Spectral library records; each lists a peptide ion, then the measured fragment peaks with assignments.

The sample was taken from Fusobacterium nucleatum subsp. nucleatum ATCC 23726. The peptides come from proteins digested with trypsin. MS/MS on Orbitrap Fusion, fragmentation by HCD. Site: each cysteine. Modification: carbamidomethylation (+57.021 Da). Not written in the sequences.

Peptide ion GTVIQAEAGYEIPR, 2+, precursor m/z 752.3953
129.102 236
130.086 87
136.076 263 imm(Y)
143.118 56
145.097 48
147.113 162
155.082 77
159.076 77 b2
171.113 45
173.092 47
173.129 46 TV-CO internal
173.452 212
175.119 183 y1
185.165 106 VI-CO internal
193.097 90 GY-CO internal
197.129 62
200.103 45 QA internal
201.124 62 TV internal
212.140 47
213.160 62 VI internal
215.139 64
221.092 90 GY internal
226.119 81
234.124 47
237.124 71
240.135 897 b3-H2O
242.150 184 IQ internal
255.146 187 y2-NH3
258.145 271 b3
260.197 60
265.119 67
272.172 421 y2
313.188 54 IQA internal
317.219 178
322.140 118
323.138 56
329.146 54 QAE internal
341.219 51 VIQ internal
343.234 78 a4
371.230 76 b4
385.257 260 y3
391.196 55
421.173 51 EAGY internal
440.177 44
474.235 75
487.325 125
492.246 50
514.299 96 y4
558.277 71 y10-H2O^2
578.295 50
677.364 120 y5
698.884 79
699.384 131
706.337 46
734.384 364 y6
805.422 559 y7
916.453 67 y8-H2O
934.464 531 y8
1005.501 999 y9
1097.496 116
1115.549 146 y10-H2O
1116.537 300 y10-NH3
1133.559 685 y10
1246.644 184 y11
ID confidence: 0.99

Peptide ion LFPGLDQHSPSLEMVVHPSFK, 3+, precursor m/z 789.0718
159.092 68
185.092 76 SP internal
187.072 70
199.181 213
214.098 93
227.176 366
233.165 999 a2
235.120 89 HP internal
235.145 112
258.145 146
261.160 220 b2
268.166 75 PGL internal
294.182 131 y2
326.245 130
345.172 66
355.126 72
368.176 108
381.214 150 y3
383.194 167 PGLD internal
451.214 115
460.219 125
460.257 80 y4-H2O
476.284 127
478.267 863 y4
489.280 105
511.253 73 PGLDQ internal
581.282 254
597.316 149 y5-H2O
604.320 68
615.327 220 y5
620.317 83
638.291 68
646.803 89
648.311 216 PGLDQH internal
714.396 221 y6
717.333 114
735.344 243
754.375 199 b7-NH3
762.376 95
779.351 71
813.464 143 y7
853.443 380
875.449 122
893.456 101
944.505 195 y8
952.510 195
980.490 73
1004.509 68 y18^2
1020.490 82
1039.545 375
1053.031 99 y19^2
1073.547 154 y9
1080.552 77
1110.582 146
1136.573 208
1137.576 363
1161.557 113
1207.635 526
1249.658 74
1250.660 185
1370.718 209 y12
1391.668 69
1457.746 98 y13
1490.734 93
ID confidence: 0.99

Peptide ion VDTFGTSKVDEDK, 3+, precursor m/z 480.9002
129.066 97
129.102 999 y1-H2O
130.087 408 y1-NH3
136.076 350
144.066 149
147.113 632 y1
157.134 299
169.097 323
173.451 119
175.119 189
177.103 87
185.129 275
187.108 357 a2
189.087 264
199.072 109
205.098 136
215.103 364 b2
216.135 187
217.082 257
221.129 799
223.156 460
226.119 120
244.130 105 y2-H2O
249.124 116
251.151 793
256.166 114
258.145 97
261.157 169
262.140 439 y2
278.154 88
283.145 92
295.141 106
306.146 99 TFG internal
313.152 118
318.146 158
333.178 100
346.140 111
373.173 196 y3-H2O
391.184 130 y3
417.226 130
431.237 162
434.252 92
473.273 149
489.742 128 y9^2
506.211 322 y4
519.242 112
563.292 299
588.300 121
605.280 405 y5
617.302 185
632.326 105
651.279 101
674.322 465
717.345 89
733.374 133 y6
761.356 509
774.401 171
820.407 314 y7
832.372 118
845.437 93
921.455 163 y8
960.465 128 y9-H2O
978.475 551 y9
1125.544 123 y10
ID confidence: 0.99

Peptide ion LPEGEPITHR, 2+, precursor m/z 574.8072
110.071 39 imm(H)
129.102 145
130.086 60
136.076 68
147.113 196
149.168 27
149.174 38
159.076 45 EG-CO internal
173.449 27
175.119 208 y1
183.149 165 a2
185.165 137
187.072 63 EG internal
187.144 64 IT-CO internal
199.108 307 PE-CO internal
201.124 23
211.144 138 b2
213.160 188
215.139 59 IT internal
227.103 326 PE internal
233.129 104
252.146 25
260.197 128
261.124 47
284.125 173 PEG internal
288.204 27
295.151 33 y2-NH3
296.197 99
297.201 128
298.104 32
312.182 70 y2
314.208 167
315.130 26
315.211 175
340.188 38 b3
361.245 158
362.172 32
362.248 240
367.235 25
382.290 24
385.173 130
396.200 38 y3-NH3
410.285 60
413.167 242 PEGE internal
413.226 114 y3
460.734 25 y8-H2O^2
469.739 29 y8^2
475.332 44
498.256 47 a5
500.255 47
518.265 283 y9^2
526.250 25 b5
526.310 43 y4
556.391 32
606.337 59 y5-NH3
623.363 999 y5
752.406 61 y6
791.414 27 y7-H2O
792.404 29 y7-NH3
809.427 619 y7
920.458 70 y8-H2O
938.469 475 y8
948.454 30
1035.523 113 y9
ID confidence: 0.99

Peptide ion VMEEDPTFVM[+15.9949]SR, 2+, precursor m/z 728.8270
129.102 87
136.076 90
147.113 66
155.118 472
157.134 50
171.113 41
173.453 213
175.119 115 y1
201.124 48
203.122 650 a2
214.119 119
215.139 42
228.135 105
229.119 40
230.077 82
231.117 241 b2
233.096 90
241.082 145
259.093 61
260.107 41
261.091 173
262.151 69 y2
289.163 76
301.151 51
329.146 62
345.189 41 y3-CH4SO
356.110 115 EED-H2O internal
360.160 68 b3
374.120 66 EED internal
390.134 65 MEE internal
409.187 66 y3
427.217 55 y7^2
444.257 65 y4-CH4SO
505.161 58 MEED internal
508.255 100 y4
588.275 101
591.326 64 y5-CH4SO
655.326 75 y5
692.374 62 y6-CH4SO
696.376 57
705.331 41
730.437 53
756.373 66 y6
758.405 43
762.402 51
770.418 56
771.417 64
789.427 999 y7-CH4SO
797.389 130
853.425 508 y7
887.387 105
904.454 146 y8-CH4SO
968.450 74 y8
993.490 40
1031.529 59
1033.496 126 y9-CH4SO
1044.518 43
1045.524 62
1097.495 44 y9
1098.501 61
1122.536 39
1162.538 195 y10-CH4SO
1226.540 58 y10
1227.541 60 y10 13C
ID confidence: 0.99